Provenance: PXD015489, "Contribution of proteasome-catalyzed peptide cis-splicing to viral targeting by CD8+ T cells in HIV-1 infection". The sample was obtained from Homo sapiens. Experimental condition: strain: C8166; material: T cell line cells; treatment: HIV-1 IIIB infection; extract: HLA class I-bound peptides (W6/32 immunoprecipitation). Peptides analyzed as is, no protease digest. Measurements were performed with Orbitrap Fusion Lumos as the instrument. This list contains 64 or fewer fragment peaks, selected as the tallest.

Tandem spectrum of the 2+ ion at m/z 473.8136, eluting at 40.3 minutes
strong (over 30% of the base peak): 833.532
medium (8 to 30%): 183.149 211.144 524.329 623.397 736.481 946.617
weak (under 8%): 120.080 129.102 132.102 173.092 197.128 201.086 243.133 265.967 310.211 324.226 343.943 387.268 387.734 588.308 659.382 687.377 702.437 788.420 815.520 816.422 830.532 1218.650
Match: IPIVHRVL
Certainty: toss-up, 50%
Not ruled out: IPIVHRVI (toss-up, 50%)
Identified fragments (first sequence): 132.102 y(1) | 387.268 y(3) | 524.329 y(4) | 623.397 y(5) | 736.481 y(6) | 833.532 y(7) | 211.144 b(2) | 324.226 b(3) | 815.520 b(7) | 183.149 a(2) | 946.617 p | 310.211 PIV internal | 702.437 PIVHRV internal